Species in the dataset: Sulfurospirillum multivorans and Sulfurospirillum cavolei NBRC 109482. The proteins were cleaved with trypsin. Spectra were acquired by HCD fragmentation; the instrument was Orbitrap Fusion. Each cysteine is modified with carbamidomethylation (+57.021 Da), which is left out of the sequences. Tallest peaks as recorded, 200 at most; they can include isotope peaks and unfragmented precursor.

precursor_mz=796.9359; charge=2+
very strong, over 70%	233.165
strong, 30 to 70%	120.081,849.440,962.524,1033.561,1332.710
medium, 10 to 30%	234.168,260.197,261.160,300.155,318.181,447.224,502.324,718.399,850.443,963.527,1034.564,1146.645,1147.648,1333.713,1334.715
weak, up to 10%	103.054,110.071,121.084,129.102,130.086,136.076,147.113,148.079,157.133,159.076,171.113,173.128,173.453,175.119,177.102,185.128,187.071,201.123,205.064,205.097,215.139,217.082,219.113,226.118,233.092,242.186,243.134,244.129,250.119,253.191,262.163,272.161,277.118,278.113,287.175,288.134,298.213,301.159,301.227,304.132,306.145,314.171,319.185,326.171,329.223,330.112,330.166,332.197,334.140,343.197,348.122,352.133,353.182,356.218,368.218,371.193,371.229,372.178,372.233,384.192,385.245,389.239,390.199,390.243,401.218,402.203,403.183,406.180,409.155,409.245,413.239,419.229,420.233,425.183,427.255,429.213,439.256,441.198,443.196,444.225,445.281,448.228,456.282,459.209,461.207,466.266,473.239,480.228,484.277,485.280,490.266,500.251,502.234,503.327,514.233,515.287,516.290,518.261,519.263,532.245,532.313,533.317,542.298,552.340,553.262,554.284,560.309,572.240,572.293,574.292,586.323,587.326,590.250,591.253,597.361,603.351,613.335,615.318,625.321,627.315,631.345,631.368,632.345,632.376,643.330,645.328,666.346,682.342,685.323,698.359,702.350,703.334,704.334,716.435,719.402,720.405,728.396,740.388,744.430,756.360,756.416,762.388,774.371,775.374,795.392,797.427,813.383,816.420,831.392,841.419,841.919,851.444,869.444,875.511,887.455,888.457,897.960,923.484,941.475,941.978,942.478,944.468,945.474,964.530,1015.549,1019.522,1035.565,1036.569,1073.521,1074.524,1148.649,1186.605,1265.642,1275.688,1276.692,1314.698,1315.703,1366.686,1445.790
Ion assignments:
- y1, 147.11
- y2, 260.20
- y3, 389.24
- y4, 502.32
- y5, 631.37
- y6, 718.40
- y7, 849.44
- y8, 962.52
- y9, 1033.56
- y10, 1146.65
- y11, 1275.69
- y12, 1332.71
- y13, 1445.79
- b2, 261.16
- b3, 318.18
- b4, 447.22
- b5, 560.31
- b6, 631.35
- b7, 744.43
- y1-18, 129.10
- y1-17, 130.09
- y2-18, 242.19
- y3-18, 371.23
- y9-18, 1015.55
- y12-18, 1314.70
- b4-18, 429.21
- b5-18, 542.30
- b6-18, 613.34
- a2, 233.17
- a4, 419.23
- a5, 532.31
- a6, 603.35
- a7, 716.44
- LA-28 internal, 157.13
- GE-28 internal, 159.08
- IG internal, 171.11
- LA internal, 185.13
- GE internal, 187.07
- EL-28 internal, 215.14
- SE internal, 217.08
- EL internal, 243.13
- LAL internal, 298.21
- IGE internal, 300.16
- ELA internal, 314.17
- MSE-18 internal, 330.11
- SEL internal, 330.17
- MSE internal, 348.12
- LEL internal, 356.22
- GELA internal, 371.19
- ELE internal, 372.18
- IGEL internal, 413.24
- ELAL internal, 427.26
- SELE internal, 459.21
- LMSE internal, 461.21
- imm(F), 120.08
- imm(F)+i, 121.08
- a2+i, 234.17
- b2+i, 262.16
- IGE internal+i, 301.16
- b3+i, 319.19
- y3-18+i, 372.23
- y3+i, 390.24
- a4+i, 420.23
- b4+i, 448.23
- y4+i, 503.33
- a5+i, 533.32
- b6+i, 632.35
- y5+i, 632.38
- y6+i, 719.40
- y6+2i, 720.41
- y7+i, 850.44
- y7+2i, 851.44
- y8+i, 963.53
- y8+2i, 964.53
- y9+i, 1034.56
- y9+2i, 1035.57
- y10+i, 1147.65
- y10+2i, 1148.65
- y11+i, 1276.69
- y12-18+i, 1315.70
- y12+i, 1333.71
- y12+2i, 1334.72
Assignment: FIGELALMSELELK 99%
Modifications: none
Chemical formula: C73H121N15O22S
Theoretical neutral mass: 1591.8531 Da
Precursor error: +2.6 ppm
Explained intensity: 77%
Bond coverage: 13 of 13
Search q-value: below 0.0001
Measured neutral mass: 1591.857 Da
Residues the ladder does not order: none
Probable second peptide in the scan: GFM(+15.99)GVSISDLTNDLKELYENK, charge 3, m/z 797.06; its peaks: b2 205.10, b3 352.13, y3 390.20, b4 409.16, y4 553.26, y5 666.35, y6 795.39, y7 923.48, y8 1036.57, y10 1265.64, y11 1366.69